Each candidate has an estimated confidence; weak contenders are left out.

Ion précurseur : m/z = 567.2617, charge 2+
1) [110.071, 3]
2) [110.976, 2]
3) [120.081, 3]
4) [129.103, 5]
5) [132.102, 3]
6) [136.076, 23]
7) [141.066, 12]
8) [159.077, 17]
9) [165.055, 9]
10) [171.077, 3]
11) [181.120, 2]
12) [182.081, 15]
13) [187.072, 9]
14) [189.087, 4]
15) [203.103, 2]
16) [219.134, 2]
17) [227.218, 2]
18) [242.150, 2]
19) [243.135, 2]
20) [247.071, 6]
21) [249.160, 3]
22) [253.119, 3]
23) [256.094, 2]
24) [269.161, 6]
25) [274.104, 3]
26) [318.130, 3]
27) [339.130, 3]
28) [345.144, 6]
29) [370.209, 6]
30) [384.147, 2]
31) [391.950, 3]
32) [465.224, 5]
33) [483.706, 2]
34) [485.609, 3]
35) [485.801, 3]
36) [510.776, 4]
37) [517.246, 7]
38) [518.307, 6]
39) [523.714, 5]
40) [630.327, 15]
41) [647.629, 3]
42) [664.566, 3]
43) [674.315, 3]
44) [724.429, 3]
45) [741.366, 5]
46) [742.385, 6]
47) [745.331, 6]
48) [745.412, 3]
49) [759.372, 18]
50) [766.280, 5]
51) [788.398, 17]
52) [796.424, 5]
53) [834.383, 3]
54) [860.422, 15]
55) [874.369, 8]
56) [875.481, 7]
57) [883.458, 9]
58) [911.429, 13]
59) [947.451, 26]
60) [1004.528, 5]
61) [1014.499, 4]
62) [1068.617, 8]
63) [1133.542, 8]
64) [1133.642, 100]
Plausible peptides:
#1 GESTELM[Oxidation]THL, probability 99%
Modified residues: oxidation on M7 | Chemical formula: C46H76N12O19S | Intensity explained: 32% | Bond coverage: 8 of 9 | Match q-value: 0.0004 | Precursor neutral mass: 1132.509 Da
Peak labels:
132.10  y1
269.16  y2
370.21  y3
517.25  y4
630.33  y5
759.37  y6
860.42  y7
947.45  y8
187.07  b2
274.10  b3
741.37  y6-18
796.42  y7-64
883.46  y8-64
465.22  y8-18(2+)
256.09  b3-18
159.08  a2
318.13  internal EST
110.07  imm(H)

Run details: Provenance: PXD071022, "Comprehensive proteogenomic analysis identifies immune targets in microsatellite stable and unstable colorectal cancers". The sample analysed here came from Homo sapiens. Conditions of this sample: material: primary tumor tissue (colon); clinical group: colorectal adenocarcinoma; extract: HLA class I peptides (W6/32 immunoprecipitation). The peptides went into the measurement without being digested by a protease. Spectra from Orbitrap Ascend.